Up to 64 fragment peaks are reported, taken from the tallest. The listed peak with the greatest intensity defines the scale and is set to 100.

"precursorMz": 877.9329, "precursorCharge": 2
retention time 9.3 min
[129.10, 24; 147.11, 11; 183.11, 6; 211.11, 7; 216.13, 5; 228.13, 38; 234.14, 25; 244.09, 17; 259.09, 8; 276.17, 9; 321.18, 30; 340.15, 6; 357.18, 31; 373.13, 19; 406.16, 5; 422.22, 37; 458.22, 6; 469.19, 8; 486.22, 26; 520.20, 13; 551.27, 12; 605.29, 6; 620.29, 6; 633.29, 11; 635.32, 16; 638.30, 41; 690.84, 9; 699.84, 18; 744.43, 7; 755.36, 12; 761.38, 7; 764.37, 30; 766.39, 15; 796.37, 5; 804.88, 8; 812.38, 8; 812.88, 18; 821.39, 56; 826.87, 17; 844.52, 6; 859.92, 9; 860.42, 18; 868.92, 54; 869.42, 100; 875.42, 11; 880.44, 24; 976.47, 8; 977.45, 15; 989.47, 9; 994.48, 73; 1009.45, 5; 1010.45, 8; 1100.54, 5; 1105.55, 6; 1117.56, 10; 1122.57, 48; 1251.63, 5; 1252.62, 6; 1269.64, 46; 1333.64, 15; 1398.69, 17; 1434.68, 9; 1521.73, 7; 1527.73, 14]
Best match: INEEFKNNKSETSSK
Chance of being right: 0.99
Also possible: none found
Elemental formula: C73H119N21O29
Monoisotopic mass: 1753.8483 Da
Error: +1.7 ppm
From protein: Complex III assembly factor LYRM7 (LYRM7, Q5U5X0)
Residues whose order the peaks leave open: none
Labelled peaks: y1 = 147.11, y2 = 234.14, y3 = 321.18, y4 = 422.22, y5 = 551.27, y6 = 638.30, y7 = 766.39, y8 = 880.44, y9 = 994.48, y10 = 1122.57, y11 = 1269.64, y11++ = 635.32, y12 = 1398.69, y12++ = 699.84, y13 = 1527.73, y13++ = 764.37, y14++ = 821.39, b2 = 228.13, b3 = 357.18, b4 = 486.22, b5 = 633.29, b6 = 761.38, b7 = 875.42, b8 = 989.47, b9 = 1117.56, b11 = 1333.64, b12 = 1434.68, b13 = 1521.73, b14++ = 804.88, y1-H2O = 129.10, y2-H2O = 216.13, y6-H2O = 620.29, y9-H2O = 976.47, y9-NH3 = 977.45, y10-NH3 = 1105.55, y11-H2O = 1251.63, y11-NH3 = 1252.62, y12-H2O++ = 690.84, y13-H2O++ = 755.36, y14-H2O++ = 812.38, y14-NH3++ = 812.88, b2-NH3 = 211.11, b3-NH3 = 340.15, b4-NH3 = 469.19, b9-NH3 = 1100.54, b14-NH3++ = 796.37, a4 = 458.22, a5 = 605.29, precursor-H2O++ = 868.92, precursor-NH3++ = 869.42, internal-NE = 244.09, internal-EE = 259.09, internal-FK = 276.17, internal-NEE = 373.13, internal-EEF = 406.16, internal-NEEF = 520.20

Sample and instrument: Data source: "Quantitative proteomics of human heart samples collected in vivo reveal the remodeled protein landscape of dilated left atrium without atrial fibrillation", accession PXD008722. The sample was sourced from Homo sapiens. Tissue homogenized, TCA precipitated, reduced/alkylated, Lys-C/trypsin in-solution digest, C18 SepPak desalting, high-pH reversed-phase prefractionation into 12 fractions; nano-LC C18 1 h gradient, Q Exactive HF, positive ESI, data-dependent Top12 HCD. Conditions of this sample: material: right atrium biopsy; clinical group: mitral valve regurgitation; fraction: 1. Protein digestion was performed with trypsin. Acquired with HCD fragmentation.